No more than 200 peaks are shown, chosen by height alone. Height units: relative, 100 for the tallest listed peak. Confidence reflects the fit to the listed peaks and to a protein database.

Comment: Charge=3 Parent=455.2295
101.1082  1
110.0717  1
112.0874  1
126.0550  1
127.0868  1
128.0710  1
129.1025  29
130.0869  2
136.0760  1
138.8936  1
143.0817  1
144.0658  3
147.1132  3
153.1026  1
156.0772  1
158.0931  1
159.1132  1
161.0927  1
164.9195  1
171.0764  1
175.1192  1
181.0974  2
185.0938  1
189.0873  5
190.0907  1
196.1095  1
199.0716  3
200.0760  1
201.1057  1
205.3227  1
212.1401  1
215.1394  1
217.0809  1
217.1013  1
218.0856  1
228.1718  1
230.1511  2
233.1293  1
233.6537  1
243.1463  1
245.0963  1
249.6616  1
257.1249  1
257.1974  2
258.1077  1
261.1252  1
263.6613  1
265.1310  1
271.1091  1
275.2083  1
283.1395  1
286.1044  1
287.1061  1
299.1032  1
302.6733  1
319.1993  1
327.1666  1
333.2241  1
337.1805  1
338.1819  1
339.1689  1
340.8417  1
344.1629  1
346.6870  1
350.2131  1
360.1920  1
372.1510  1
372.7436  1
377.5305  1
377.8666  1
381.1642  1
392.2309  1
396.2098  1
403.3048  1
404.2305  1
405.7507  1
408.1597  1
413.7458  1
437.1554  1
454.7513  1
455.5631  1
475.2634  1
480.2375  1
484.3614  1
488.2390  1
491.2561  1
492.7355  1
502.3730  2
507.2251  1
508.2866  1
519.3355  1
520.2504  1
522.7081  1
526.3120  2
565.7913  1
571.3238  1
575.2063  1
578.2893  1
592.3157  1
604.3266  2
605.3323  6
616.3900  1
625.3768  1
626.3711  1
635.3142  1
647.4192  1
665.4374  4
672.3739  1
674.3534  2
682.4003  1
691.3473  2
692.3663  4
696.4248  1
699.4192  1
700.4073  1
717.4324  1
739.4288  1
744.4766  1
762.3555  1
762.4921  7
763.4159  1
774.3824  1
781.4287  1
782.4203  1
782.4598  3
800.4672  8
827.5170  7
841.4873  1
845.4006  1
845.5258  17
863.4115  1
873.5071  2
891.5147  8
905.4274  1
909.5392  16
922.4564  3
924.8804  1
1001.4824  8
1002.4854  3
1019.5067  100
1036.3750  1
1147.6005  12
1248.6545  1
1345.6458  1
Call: DTKPMGRSGATSR [near certain]
Modifications: none | Molecular formula: C53H94N20O20S | Theoretical neutral mass: 1362.6674 Da | Bonds covered: 9 of 12 | Protein's organism: Homo sapiens | Neutral mass: 1362.667 Da | Order not shown by the fragments: G6-R7, G9-A10, T11-S12
Peaks accounted for: 101.1082 imm. K, 112.0874 imm. R-NH3, 158.0931 y(1)-NH3, 175.1192 y(1), 189.0873 a(2), 190.0907 a(2) 13C, 199.0716 b(2)-H2O, 200.0760 b(2)-H2O 13C, 212.1401 TK-H2O internal, 217.0809 b(2), 218.0856 b(2) 13C, 230.1511 TK internal, 327.1666 b(3)-H2O, 396.2098 y(8)++, 491.2561 y(5), 492.7355 b(10)-NH3++, 565.7913 y(11)-NH3++, 578.2893 y(6), 774.3824 y(8)-NH3, 905.4274 y(9)-NH3, 922.4564 y(9), 1001.4824 b(10), 1002.4854 b(10) 13C, 1019.5067 y(10), 1147.6005 y(11), 1248.6545 y(12)

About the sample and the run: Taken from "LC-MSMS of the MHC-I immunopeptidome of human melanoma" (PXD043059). The sample derives from Homo sapiens. Experimental condition: extract: MHC class I immunoprecipitated peptides. The peptides went into the measurement without being digested by a protease. Instrument of acquisition: orbitrap.